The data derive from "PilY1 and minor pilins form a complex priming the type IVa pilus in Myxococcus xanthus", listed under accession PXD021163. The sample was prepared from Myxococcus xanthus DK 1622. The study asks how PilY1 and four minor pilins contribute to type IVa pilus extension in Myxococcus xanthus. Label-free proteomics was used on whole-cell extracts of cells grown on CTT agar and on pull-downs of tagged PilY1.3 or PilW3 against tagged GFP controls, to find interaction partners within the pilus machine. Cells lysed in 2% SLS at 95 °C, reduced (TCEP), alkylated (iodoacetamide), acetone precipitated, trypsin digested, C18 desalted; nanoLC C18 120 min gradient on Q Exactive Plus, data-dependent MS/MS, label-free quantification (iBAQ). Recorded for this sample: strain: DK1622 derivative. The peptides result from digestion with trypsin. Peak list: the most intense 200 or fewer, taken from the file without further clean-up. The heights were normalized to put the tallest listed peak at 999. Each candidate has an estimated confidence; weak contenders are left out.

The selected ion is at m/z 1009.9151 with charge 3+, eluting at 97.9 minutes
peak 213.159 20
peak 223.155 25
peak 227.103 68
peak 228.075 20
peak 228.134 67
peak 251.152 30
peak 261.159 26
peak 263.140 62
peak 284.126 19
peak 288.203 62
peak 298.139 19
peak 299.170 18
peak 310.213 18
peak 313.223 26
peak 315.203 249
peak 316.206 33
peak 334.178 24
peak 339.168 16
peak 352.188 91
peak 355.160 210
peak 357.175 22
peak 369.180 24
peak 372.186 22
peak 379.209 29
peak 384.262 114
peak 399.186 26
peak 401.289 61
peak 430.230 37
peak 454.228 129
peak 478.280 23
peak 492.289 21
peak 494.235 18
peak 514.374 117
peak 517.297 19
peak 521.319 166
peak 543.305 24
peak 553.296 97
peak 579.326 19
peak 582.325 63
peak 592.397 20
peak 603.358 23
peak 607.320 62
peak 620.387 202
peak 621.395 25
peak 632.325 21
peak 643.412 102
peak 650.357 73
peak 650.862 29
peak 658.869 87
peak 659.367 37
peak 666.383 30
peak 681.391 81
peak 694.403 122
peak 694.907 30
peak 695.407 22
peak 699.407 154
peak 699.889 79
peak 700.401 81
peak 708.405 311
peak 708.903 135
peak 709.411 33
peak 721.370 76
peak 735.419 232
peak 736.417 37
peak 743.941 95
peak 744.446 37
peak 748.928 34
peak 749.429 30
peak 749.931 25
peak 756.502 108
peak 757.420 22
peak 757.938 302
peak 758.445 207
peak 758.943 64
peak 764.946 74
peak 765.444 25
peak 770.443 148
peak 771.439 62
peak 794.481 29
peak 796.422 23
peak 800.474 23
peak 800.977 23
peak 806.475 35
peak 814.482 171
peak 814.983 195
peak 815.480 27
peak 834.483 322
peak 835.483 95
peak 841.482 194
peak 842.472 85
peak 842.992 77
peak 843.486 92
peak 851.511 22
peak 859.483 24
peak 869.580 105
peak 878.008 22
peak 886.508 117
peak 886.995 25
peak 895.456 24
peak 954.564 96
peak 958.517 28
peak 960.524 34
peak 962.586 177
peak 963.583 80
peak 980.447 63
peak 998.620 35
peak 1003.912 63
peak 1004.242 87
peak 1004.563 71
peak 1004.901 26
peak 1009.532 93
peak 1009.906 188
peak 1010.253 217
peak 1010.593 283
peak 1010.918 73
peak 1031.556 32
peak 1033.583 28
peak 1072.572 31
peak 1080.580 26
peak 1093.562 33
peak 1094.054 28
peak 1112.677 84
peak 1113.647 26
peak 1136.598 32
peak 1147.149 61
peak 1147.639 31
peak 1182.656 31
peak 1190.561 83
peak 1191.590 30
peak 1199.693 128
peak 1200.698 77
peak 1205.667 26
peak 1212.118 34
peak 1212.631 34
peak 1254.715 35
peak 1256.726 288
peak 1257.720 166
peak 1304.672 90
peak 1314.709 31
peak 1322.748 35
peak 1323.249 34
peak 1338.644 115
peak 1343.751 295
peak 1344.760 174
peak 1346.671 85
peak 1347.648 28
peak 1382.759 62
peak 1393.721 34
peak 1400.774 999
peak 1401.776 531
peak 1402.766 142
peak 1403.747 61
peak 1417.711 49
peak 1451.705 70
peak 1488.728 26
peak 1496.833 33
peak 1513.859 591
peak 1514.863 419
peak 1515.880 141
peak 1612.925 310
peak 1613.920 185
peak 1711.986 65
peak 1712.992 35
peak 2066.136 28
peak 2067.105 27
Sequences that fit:
1) KLAAHVDVKPEQVVLGSGSNELIELLIR, probability 99%
Calculated mass: 3026.7128 Da
Matched intensity: 69%
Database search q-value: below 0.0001
Source protein: Histidinol-phosphate aminotransferase (hisC, Q1D556)
Position in protein: 74-101
Measured neutral mass: 3026.723 Da
Identified fragments: y2 (288.203); y3 (401.289); y4 (514.374); y5 (643.412); y6 (756.502); y7 (869.580); y8 (998.620); y9 (1112.677); y10 (1199.693); y11 (1256.726); y12 (1343.751); y13 (1400.774); y14 (1513.859); y14^2 (757.420); y15 (1612.925); y16 (1711.986); y19 (2066.136); y19^2 (1033.583); y21^2 (1147.149); y24^2 (1322.748); b3 (313.223); b4 (384.262); b5 (521.319); b5^2 (261.159); b6 (620.387); b7 (735.419); b8 (834.483); b9 (962.586); b12^2 (658.869); b13^2 (708.405); b14^2 (757.938); b15^2 (814.482); b16^2 (842.992); b17^2 (886.508); b19^2 (958.517); b22^2 (1136.598); y10-17 (1182.656); y13-18 (1382.759); b6-17 (603.358); b12-17^2 (650.357); b13-18^2 (699.407); b13-17^2 (699.889); b14-18 (1496.833); b14-18^2 (748.928); b17-17^2 (878.008); a6 (592.397); p-18^3 (1003.912); p^3 (1009.906); internal VL (213.159); internal PE (227.103); internal QV (228.134); internal EQV-18 (339.168); internal PEQ (355.160); internal EQV (357.175); internal AAHV (379.209); internal PEQV (454.228); internal PEQVV (553.296); internal PEQVVL (666.383); b6 M+1 (621.395); b12-17^2 M+1 (650.862); b12^2 M+1 (659.367); b13^2 M+1 (708.903); b13^2 M+2 (709.411); b7 M+1 (736.417); b14-18^2 M+1 (749.429); b14-18^2 M+2 (749.931); b14^2 M+1 (758.445); b14^2 M+2 (758.943); b15^2 M+1 (814.983); b15^2 M+2 (815.480); b8 M+1 (835.483); b16^2 M+1 (843.486); b9 M+1 (963.583); p-18^3 M+1 (1004.242); y10 M+1 (1200.698); y11 M+1 (1257.720); y24^2 M+1 (1323.249); y12 M+1 (1344.760); y13 M+1 (1401.776); y14 M+1 (1514.863); y15 M+1 (1613.920); y16 M+1 (1712.992)
Probably mixed in: VKESSGPFGFNAATGTYEDLLAAGVIDPAK, charge 3, m/z 1009.18; its peaks: y3 (315.203); y4 (430.230); y8 (770.443); y9 (841.482); y10 (954.564)